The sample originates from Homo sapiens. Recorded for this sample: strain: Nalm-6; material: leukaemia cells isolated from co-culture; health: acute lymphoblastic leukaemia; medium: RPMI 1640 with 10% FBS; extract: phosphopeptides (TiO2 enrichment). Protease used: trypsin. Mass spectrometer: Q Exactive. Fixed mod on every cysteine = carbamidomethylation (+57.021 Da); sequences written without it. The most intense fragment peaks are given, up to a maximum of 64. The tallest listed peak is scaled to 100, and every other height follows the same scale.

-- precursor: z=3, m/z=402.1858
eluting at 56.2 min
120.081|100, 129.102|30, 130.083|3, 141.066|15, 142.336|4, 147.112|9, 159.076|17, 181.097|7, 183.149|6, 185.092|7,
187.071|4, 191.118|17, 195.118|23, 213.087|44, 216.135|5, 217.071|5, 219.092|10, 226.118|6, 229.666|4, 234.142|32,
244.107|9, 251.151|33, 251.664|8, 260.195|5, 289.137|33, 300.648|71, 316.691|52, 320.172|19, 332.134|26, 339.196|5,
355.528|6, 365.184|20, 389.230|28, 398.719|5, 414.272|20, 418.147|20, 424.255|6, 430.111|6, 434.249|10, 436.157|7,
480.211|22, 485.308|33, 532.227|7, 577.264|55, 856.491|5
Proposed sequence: IHS(ph)PIPDMSK
Posterior probability: 99%
Mods: phosphorylation on S3; Matched intensity: 32%; Species: Homo sapiens; Precursor neutral mass: 1203.536 Da
Annotated peaks: 129.10 y1-H2O | 147.11 y1 | 216.14 y2-H2O | 234.14 y2 | 251.15 b2 | 289.14 y5++ | 320.17 b3-H3PO4 | 365.18 y3 | 418.15 b3 | 480.21 y4 | 577.26 y5